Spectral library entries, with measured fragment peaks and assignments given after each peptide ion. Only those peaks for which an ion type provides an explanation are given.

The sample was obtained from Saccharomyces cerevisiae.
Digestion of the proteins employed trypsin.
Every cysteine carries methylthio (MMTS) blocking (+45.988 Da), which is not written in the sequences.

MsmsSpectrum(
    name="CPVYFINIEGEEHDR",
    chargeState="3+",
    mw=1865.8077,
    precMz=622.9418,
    peakList=[(102.056,47,"imm(E)"),(110.072,46,"imm(H)"),(120.081,100,"imm(F)"),(136.076,85,"imm(Y)"),(175.120,40,"y1"),(219.063,32,"a2"),(247.059,37,"b2"),(346.128,17,"b3"),(556.250,20,"y4"),(656.263,17,"b5"),(742.312,88,"y6"),(853.359,17,"y7-H2O"),(871.355,90,"y7"),(883.402,15,"b7"),(984.449,32,"y8"),(1098.484,55,"y9"),(1211.566,25,"y10")]
)
Estimated probability: 99%

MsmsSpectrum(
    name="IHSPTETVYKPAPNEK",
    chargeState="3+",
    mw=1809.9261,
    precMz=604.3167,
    peakList=[(102.055,18,"imm(E)"),(110.072,100,"imm(H)"),(129.103,99,"y1-H2O"),(130.088,16,"y1-NH3"),(136.076,53,"imm(Y)"),(147.114,27,"y1"),(169.098,7,"int PA"),(173.129,13,"int TV-CO"),(201.124,12,"int TV"),(223.157,14,"a2"),(225.099,15,"int HS"),(251.151,69,"b2"),(258.147,9,"y2-H2O"),(292.169,8,"int YK"),(320.174,7,"b3-H2O"),(328.177,7,"y6++"),(338.183,19,"b3"),(487.250,38,"y4"),(566.626,32,"y15+++"),(598.648,9,"p-NH3+++"),(655.345,73,"y6"),(728.373,9,"y13-H2O++"),(737.383,30,"y13++"),(748.358,11,"b7-H2O"),(780.901,36,"y14++"),(783.440,15,"y7"),(946.503,24,"y8"),(1045.564,11,"y9"),(1146.625,10,"y10")]
)
Estimated probability: 99%

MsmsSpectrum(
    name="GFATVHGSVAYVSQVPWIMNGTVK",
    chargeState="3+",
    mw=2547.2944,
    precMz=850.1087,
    peakList=[(101.071,13,"imm(Q)"),(110.072,6,"imm(H)"),(120.081,27,"imm(F)"),(129.103,15,"y1-H2O"),(136.076,48,"imm(Y)"),(147.113,11,"y1"),(159.092,6,"imm(W)"),(187.109,5,"int SV"),(197.129,6,"int VP"),(216.099,18,"int SQ"),(256.147,8,"int PW-CO"),(284.139,16,"int PW"),(315.169,5,"int VSQ"),(325.189,6,"int QVP"),(404.254,5,"y4"),(431.216,6,"int WIM"),(464.241,6,"b10++"),(518.301,7,"y5"),(523.280,23,"y9++"),(528.271,4,"int PWIM"),(545.771,11,"b11++"),(595.304,5,"b12++"),(613.316,5,"b6"),(638.825,5,"b13++"),(649.338,19,"y6"),(757.364,6,"b8"),(762.423,20,"y7"),(838.429,6,"b9-H2O"),(856.437,12,"b9"),(927.473,42,"b10"),(948.507,13,"y8"),(1027.546,6,"y9-H2O"),(1028.532,10,"y9-NH3"),(1045.554,100,"y9"),(1062.546,4,"a11"),(1090.536,47,"b11"),(1144.616,8,"y10"),(1189.609,16,"b12"),(1258.625,11,"b13-H2O"),(1276.643,5,"b13"),(1404.712,8,"b14"),(1503.773,7,"b15")]
)
Estimated probability: 99%

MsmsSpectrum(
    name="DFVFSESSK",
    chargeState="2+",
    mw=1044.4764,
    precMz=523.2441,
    peakList=[(102.055,3,"imm(E)"),(120.081,24,"imm(F)"),(129.103,14,"y1-H2O"),(130.087,7,"y1-NH3"),(147.114,11,"y1"),(216.137,2,"y2-H2O"),(217.099,3,"y4-NH3++"),(219.150,7,"int FV-CO"),(234.146,8,"y2"),(235.109,100,"a2"),(245.093,2,"b2-H2O"),(247.146,3,"int FV"),(263.104,41,"b2"),(321.178,15,"y3"),(362.173,3,"b3"),(432.214,2,"y4-H2O"),(450.224,5,"y4"),(519.243,2,"y5-H2O"),(537.254,21,"y5"),(666.313,3,"y6-H2O"),(684.324,34,"y6"),(765.376,2,"y7-H2O"),(783.391,16,"y7")]
)
Estimated probability: 99%

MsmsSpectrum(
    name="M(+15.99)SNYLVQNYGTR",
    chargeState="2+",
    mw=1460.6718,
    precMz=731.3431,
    peakList=[(136.076,25,"imm(Y)"),(171.078,11,"b2-CH4SO"),(175.120,22,"y1"),(207.081,16,"a2"),(235.076,67,"b2"),(333.191,15,"y3"),(349.119,34,"b3"),(484.187,18,"a4"),(496.255,15,"y4"),(512.183,31,"b4"),(610.299,30,"y5"),(720.343,10,"y6-H2O"),(738.355,79,"y6"),(837.426,100,"y7"),(950.513,55,"y8"),(1113.584,25,"y9"),(1227.623,15,"y10")]
)
Estimated probability: 99%

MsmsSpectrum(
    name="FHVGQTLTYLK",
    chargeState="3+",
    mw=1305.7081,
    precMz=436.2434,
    peakList=[(101.071,17,"imm(Q)"),(110.072,62,"imm(H)"),(120.081,100,"imm(F)"),(129.103,78,"y1-H2O"),(130.087,40,"y1-NH3"),(136.076,80,"imm(Y)"),(147.113,72,"y1"),(237.123,37,"int TY-CO"),(242.189,10,"y2-H2O"),(257.142,15,"a2"),(260.198,55,"y2"),(265.119,41,"int TY"),(285.136,81,"b2"),(360.191,12,"int LTY-H2O"),(378.205,17,"int LTY"),(384.205,40,"b3"),(423.263,25,"y3"),(441.227,12,"b4"),(524.311,92,"y4"),(569.284,27,"b5"),(637.397,14,"y5"),(652.323,31,"b6-H2O"),(670.334,25,"b6"),(738.445,8,"y6")]
)
Estimated probability: 99%